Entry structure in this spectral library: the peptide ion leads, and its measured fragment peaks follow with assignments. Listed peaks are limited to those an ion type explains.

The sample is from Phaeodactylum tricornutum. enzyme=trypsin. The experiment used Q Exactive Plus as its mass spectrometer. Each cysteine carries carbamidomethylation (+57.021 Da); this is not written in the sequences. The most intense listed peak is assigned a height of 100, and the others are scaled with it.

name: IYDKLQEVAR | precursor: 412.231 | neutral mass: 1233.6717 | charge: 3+
Product m/z	relative abundance	assignment
86.097	100	Imm-L/I
88.040	7	Imm-D
101.071	5	Imm-Q
102.055	9	Imm-E
112.087	2	Imm-R-NH3
136.075	44	Imm-Y
143.117	7	VA-CO internal
158.092	5	y(1)-NH3
171.112	2	VA internal
175.118	23	y(1)
242.186	2	KL internal
244.129	5	DK internal
246.156	3	y(2)
249.159	7	a(2)
345.223	5	y(3)
422.255	8	y(7)^2
474.266	7	y(4)
479.769	5	y(8)^2
502.263	2	b(4)-H2O
520.279	3	b(4)
561.297	3	y(9)^2
585.298	4	y(5)-NH3
602.323	17	y(5)
715.407	20	y(6)
843.502	4	y(7)
Posterior probability: 99%

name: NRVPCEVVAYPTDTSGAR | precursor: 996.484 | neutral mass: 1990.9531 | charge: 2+
Product m/z	relative abundance	assignment
175.118	22	y(1)
229.128	3	y(2)-NH3
254.124	31	b(2)-NH3
271.151	27	b(2)
286.148	4	y(3)-NH3
342.223	4	a(3)
370.217	15	b(3)
373.181	3	y(4)-NH3
387.133	8	PCE internal
390.209	3	y(4)
486.202	10	VPCE internal
491.256	100	y(5)
585.267	4	PCEVV internal
609.296	5	b(5)-H2O
656.307	2	PCEVVA internal
756.343	12	b(6)
787.357	9	y(8)-NH3
804.385	19	y(8)
950.424	4	y(9)-NH3
954.482	5	b(8)
967.444	10	y(9)
987.482	25	precursor-H2O^2
987.972	68	precursor-NH3^2
1025.512	9	b(9)
1038.481	13	y(10)
1137.550	11	y(11)
1160.586	4	a(10)
1161.592	4	a(10) M+1
1188.586	17	b(10)
1236.612	11	y(12)
1365.645	3	y(13)
1484.686	3	b(13)-NH3
1501.712	50	b(13)
1622.742	33	y(15)
1721.797	9	y(16)
Posterior probability: 99%